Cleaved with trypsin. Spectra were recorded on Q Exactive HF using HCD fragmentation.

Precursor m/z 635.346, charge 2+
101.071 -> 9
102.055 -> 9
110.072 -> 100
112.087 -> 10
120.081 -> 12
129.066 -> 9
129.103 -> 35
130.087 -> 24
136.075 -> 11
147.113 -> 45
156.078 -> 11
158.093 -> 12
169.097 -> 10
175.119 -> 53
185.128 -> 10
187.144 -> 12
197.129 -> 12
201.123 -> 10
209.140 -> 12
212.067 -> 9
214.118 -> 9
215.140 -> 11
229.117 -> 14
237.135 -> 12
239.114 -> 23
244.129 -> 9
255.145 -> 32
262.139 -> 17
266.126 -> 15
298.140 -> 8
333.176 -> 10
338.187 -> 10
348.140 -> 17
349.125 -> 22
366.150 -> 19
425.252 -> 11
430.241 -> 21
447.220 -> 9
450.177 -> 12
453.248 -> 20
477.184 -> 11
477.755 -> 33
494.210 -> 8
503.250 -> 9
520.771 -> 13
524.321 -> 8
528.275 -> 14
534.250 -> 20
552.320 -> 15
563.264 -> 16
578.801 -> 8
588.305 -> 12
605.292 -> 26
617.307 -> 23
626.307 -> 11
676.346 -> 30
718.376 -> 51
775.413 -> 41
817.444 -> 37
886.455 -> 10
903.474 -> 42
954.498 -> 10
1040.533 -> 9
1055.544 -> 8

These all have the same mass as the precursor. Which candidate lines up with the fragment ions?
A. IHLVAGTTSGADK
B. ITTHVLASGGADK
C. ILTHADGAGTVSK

B, peptide ITTHVLASGGADK.

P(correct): 0.99
Ions assigned: 147.113 (y(1)); 262.139 (y(2)); 333.176 (y(3)); 447.220 (y(5)); 534.250 (y(6)); 605.292 (y(7)); 718.376 (y(8)); 817.444 (y(9)); 954.498 (y(10)); 477.755 (y(10)++); 1055.544 (y(11)); 528.275 (y(11)++); 578.801 (y(12)++); 215.140 (b(2)); 453.248 (b(4)); 552.320 (b(5)); 129.103 (y(1)-H2O); 130.087 (y(1)-NH3); 244.129 (y(2)-H2O); 197.129 (b(2)-H2O); 187.144 (a(2)); 425.252 (a(4)); 524.321 (a(5)); 101.071 (internal-GA-CO); 129.066 (internal-GA); 185.128 (internal-LA); 209.140 (internal-HV-CO); 237.135 (internal-HV); 239.114 (internal-TH); 110.072 (H immonium)